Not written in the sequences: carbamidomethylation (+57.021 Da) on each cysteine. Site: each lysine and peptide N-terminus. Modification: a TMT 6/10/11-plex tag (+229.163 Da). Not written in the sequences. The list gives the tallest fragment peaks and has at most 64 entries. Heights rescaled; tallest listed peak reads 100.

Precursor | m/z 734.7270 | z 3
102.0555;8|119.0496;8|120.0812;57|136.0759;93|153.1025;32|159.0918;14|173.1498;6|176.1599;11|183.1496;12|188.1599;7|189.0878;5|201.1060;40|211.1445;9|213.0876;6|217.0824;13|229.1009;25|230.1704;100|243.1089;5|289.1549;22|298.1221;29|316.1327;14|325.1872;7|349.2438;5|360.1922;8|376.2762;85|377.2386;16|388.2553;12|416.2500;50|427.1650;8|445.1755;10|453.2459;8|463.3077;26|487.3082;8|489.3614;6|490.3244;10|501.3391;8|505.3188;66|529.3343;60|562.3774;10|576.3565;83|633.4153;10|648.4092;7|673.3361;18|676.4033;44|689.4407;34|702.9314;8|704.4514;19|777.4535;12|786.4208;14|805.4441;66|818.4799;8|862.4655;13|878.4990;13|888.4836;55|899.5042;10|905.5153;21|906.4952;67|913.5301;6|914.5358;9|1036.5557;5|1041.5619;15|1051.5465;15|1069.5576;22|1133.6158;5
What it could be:
  WLFETYPMSELAEK, confident
PTMs: only the fixed ones; Elemental formula: C98[13C]8H158N18[15N]2O28S; Theoretical neutral mass: 2201.1484 Da; Precursor mass error: +4.9 ppm; Explained intensity: 78%; Taxon: Mus musculus
Matched peaks:
- 102.0555: immonium E
- 120.0812: immonium F
- 136.0759: immonium Y
- 159.0918: immonium W
- 189.0878: internal SE-28
- 201.1060: internal PM-28
- 217.0824: internal SE
- 229.1009: internal PM
- 230.1704: whole tag
- 298.1221: internal PMS-18
- 316.1327: internal PMS
- 376.2762: y1
- 388.2553: a1
- 416.2500: b1
- 445.1755: internal PMSE
- 487.3082: y2-18
- 501.3391: a2
- 505.3188: y2
- 529.3343: b2
- 576.3565: y3
- 648.4092: a3
- 676.4033: b3
- 689.4407: y4
- 777.4535: a4
- 805.4441: b4
- 818.4799: y5
- 878.4990: a5
- 888.4836: b5-18
- 905.5153: y6
- 906.4952: b5
- 1036.5557: y7
- 1041.5619: a6
- 1051.5465: b6-18
- 1069.5576: b6
- 1133.6158: y8

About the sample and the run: organism=Mus musculus. Proteomics of mouse muscle with chronic mTORC1 stimulation through muscle-specific Tsc1 deletion, with or without PKB/Akt stimulation, compared with controls. The study tests how mTORC1 drives ubiquitin-proteasome system stimulation and muscle atrophy. Sample conditions: material: skeletal muscle. Enzyme used for proteolysis: trypsin. These spectra were measured on Q Exactive HF.